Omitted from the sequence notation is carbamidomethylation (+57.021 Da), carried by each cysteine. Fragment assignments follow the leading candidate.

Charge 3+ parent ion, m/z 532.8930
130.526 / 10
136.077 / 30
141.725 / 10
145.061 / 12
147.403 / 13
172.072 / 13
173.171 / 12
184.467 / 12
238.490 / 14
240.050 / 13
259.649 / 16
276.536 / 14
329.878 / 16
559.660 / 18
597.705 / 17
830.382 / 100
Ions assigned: none
Proposed peptides: no peptide assigned

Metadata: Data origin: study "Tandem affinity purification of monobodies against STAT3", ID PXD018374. The analysed material came from Homo sapiens. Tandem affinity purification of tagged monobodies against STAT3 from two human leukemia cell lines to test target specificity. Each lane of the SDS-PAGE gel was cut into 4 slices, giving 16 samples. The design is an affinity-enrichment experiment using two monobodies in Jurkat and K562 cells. Acquisition instrument: Q Exactive.